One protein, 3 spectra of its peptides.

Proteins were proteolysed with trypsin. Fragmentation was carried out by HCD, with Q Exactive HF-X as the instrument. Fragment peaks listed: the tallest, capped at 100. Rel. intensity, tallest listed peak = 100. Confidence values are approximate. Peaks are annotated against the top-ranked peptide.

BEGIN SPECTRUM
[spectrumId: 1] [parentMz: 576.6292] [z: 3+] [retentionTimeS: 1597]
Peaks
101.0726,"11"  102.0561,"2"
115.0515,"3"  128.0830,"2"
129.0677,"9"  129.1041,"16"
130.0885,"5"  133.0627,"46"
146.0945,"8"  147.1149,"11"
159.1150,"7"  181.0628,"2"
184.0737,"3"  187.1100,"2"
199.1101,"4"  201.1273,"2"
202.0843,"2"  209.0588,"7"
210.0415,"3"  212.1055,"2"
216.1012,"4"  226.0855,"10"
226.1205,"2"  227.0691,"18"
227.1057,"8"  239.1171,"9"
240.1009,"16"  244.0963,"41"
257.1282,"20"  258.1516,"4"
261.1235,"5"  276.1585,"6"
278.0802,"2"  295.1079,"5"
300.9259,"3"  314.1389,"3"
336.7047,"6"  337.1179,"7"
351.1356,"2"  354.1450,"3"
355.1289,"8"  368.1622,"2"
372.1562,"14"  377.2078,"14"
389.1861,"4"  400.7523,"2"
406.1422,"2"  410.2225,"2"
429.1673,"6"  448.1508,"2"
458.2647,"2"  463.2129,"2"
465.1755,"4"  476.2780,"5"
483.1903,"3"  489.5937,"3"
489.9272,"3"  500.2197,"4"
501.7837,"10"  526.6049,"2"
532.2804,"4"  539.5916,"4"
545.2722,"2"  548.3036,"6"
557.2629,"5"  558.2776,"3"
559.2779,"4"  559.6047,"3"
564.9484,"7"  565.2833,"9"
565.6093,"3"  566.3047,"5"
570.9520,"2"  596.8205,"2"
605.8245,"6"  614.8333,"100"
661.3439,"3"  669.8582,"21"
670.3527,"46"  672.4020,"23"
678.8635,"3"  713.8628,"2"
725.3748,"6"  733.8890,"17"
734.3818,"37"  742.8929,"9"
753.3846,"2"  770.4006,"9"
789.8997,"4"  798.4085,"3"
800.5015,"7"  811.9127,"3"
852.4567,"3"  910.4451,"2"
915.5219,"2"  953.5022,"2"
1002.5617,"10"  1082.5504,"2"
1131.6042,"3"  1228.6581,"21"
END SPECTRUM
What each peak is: 147.1149 (y1); 276.1585 (y2); 377.2078 (y3); 476.2780 (y4); 672.4020 (y6); 336.7047 (y6^2); 800.5015 (y7); 400.7523 (y7^2); 915.5219 (y8); 458.2647 (y8^2); 1002.5617 (y9); 501.7837 (y9^2); 1131.6042 (y10); 566.3047 (y10^2); 1228.6581 (y11); 614.8333 (y11^2); 678.8635 (y12^2); 742.8929 (y13^2); 244.0963 (b2); 372.1562 (b3); 500.2197 (b4); 129.1041 (y1-H2O); 130.0885 (y1-NH3); 258.1516 (y2-H2O); 605.8245 (y11-H2O^2); 669.8582 (y12-H2O^2); 670.3527 (y12-NH3^2); 733.8890 (y13-H2O^2); 734.3818 (y13-NH3^2); 798.4085 (y14-NH3^2); 226.0855 (b2-H2O); 227.0691 (b2-NH3); 354.1450 (b3-H2O); 355.1289 (b3-NH3); 483.1903 (b4-NH3); 216.1012 (a2); 570.9520 (precursor-NH3^3); 199.1101 (int. PE-CO); 201.1273 (int. VT); 226.1205 (int. QP); 227.1057 (int. PE); 257.1282 (int. QQ); 314.1389 (int. PES); 429.1673 (int. PESD); 557.2629 (int. PESDK); 101.0726 (imm. Q); 102.0561 (imm. E)
Best hit: DQQQPESDKPVVTEK
Confidence: 99%

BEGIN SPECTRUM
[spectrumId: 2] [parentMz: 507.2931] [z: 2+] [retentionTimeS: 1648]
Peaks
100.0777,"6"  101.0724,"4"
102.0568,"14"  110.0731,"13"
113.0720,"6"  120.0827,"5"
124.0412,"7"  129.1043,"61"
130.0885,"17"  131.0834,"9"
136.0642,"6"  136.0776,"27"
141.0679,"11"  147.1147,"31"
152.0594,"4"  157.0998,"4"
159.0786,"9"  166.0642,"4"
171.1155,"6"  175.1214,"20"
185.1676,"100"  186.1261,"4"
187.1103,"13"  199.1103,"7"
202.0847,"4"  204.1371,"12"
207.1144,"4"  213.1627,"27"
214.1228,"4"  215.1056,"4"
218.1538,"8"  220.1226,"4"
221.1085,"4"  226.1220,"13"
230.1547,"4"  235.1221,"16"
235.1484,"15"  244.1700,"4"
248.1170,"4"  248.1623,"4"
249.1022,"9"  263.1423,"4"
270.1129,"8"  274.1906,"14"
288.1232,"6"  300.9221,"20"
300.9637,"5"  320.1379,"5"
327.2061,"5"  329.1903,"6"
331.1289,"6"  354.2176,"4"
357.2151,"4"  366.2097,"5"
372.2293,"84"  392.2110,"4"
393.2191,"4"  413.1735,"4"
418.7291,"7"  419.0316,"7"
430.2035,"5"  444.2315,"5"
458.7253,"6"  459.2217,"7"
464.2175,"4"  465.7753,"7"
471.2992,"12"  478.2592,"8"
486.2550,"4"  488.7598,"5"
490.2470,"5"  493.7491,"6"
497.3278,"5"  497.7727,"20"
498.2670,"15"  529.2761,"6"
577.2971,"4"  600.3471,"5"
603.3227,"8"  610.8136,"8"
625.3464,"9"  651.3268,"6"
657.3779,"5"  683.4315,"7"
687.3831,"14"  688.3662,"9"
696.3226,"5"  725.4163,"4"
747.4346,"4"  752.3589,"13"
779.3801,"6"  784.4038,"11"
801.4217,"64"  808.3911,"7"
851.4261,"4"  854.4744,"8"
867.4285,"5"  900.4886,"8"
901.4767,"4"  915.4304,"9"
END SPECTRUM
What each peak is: 147.1147 (y1); 372.2293 (y3); 471.2992 (y4); 600.3471 (y5); 687.3831 (y6); 801.4217 (y7); 900.4886 (y8); 213.1627 (b2); 327.2061 (b3); 129.1043 (y1-H2O); 130.0885 (y1-NH3); 354.2176 (y3-H2O); 392.2110 (y7-H2O^2); 185.1676 (a2); 331.1289 (int. NSE); 101.0724 (imm. Q); 102.0568 (imm. E)
Best hit: IVNSEVPQK
Confidence: 99%

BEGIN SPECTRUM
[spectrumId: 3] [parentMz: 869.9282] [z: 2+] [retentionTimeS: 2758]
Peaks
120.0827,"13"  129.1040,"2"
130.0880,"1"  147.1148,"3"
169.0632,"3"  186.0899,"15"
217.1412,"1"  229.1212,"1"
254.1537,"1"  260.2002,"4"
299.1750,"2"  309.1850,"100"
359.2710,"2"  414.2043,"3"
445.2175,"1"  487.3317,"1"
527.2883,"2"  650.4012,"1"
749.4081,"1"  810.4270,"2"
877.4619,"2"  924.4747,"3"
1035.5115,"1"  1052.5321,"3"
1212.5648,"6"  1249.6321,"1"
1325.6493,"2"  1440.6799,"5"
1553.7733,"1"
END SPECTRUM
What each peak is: 147.1148 (y1); 260.2002 (y2); 359.2710 (y3); 487.3317 (y4); 650.4012 (y5); 810.4270 (y6); 924.4747 (y7); 1052.5321 (y8); 1212.5648 (y9); 1325.6493 (y10); 1440.6799 (y11); 1553.7733 (y12); 186.0899 (b2); 299.1750 (b3); 414.2043 (b4); 527.2883 (b5); 129.1040 (y1-H2O); 130.0880 (y1-NH3); 1035.5115 (y8-NH3); 169.0632 (b2-NH3)
Best hit: GQIDLC[+57.0215]QNC[+57.0215]YQVLK
Confidence: 99%

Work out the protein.
ATP-dependent Clp protease ATP-binding subunit (CKN69_08040, A0A5F0MEA2, Carnobacterium divergens).

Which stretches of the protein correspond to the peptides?
GQIDLCQNCYQVLK (24-37), IVNSEVPQK (163-171), DQQQPESDKPVVTEK (389-403).

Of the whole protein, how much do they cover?
38 of its 743 residues (5%).